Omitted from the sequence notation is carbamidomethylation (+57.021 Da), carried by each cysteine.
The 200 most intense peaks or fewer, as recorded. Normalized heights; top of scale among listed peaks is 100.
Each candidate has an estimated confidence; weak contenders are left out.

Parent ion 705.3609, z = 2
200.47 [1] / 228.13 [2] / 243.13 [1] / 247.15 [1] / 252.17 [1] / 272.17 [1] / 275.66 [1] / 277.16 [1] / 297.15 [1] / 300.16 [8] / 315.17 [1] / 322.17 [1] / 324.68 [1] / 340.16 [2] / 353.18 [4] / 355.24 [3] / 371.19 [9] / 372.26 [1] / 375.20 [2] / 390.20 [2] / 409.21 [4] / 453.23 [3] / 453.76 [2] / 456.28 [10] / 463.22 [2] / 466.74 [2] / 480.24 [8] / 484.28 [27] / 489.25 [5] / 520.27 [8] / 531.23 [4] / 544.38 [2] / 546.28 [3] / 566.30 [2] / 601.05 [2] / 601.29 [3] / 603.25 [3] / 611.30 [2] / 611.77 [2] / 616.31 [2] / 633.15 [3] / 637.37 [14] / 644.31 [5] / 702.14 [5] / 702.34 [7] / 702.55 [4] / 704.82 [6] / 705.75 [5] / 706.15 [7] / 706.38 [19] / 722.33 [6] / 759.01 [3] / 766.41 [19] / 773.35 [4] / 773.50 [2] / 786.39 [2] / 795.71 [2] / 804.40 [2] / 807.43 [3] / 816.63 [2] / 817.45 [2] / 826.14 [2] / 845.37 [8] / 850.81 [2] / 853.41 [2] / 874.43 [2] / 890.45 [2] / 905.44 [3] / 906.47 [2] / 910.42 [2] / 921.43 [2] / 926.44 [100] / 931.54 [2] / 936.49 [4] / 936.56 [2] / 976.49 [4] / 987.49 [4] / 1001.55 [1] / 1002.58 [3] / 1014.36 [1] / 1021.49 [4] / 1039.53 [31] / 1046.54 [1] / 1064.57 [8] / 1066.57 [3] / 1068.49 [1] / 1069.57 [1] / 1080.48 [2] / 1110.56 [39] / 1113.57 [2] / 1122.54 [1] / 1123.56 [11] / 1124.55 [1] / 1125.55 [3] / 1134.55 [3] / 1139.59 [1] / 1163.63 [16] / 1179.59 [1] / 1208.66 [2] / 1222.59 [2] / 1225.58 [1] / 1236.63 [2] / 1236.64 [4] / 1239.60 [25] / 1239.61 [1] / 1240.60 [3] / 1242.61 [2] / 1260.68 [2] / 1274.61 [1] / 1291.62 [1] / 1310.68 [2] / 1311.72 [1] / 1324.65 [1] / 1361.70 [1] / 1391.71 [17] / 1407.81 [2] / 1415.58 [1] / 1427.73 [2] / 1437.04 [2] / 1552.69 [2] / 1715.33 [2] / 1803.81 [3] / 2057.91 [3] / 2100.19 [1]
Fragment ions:
mz,ion
637.37,y4
766.41,y5
926.44,y6
1039.53,y7
520.27,y7²⁺
1110.56,y8
1239.60,y9
300.16,b3
371.19,b4
484.28,b5
644.31,b6
773.35,b7
987.49,b8
1134.55,b9
611.30,y9-H2O²⁺
353.18,b4-H2O
456.28,a5
616.31,a6
1240.60,y9 M+1
Top candidate: GLEAICEK[hydroxyisobutyryl]FTR
Assignment confidence: highly likely, 90%
Modifications: hydroxyisobutyrylation on K8; Mass error: +3.7 ppm; Bonds covered: 8 of 10; Source protein: Delta(24)-sterol reductase (Dhcr24, Q8VCH6); Residues: 247-257; Species: Mus musculus; Neutral mass: 1408.707 Da

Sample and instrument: The sample analysed here came from Mus musculus. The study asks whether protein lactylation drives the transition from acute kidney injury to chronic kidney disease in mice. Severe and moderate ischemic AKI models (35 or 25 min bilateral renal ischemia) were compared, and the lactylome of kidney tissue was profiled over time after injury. Kidney tissue ground in liquid nitrogen and lysed in 8 M urea with deacetylase inhibitors (NAM, TSA). Proteins reduced with DTT, alkylated with iodoacetamide and digested with trypsin. Lactyl-lysine peptides enriched, analysed by LC-MS/MS on a timsTOF Pro. Digestion enzyme: trypsin. Instrument: timsTOF Pro. These are deconvoluted peaks, so an ion of higher charge, the precursor included, can appear at its 1+ m/z.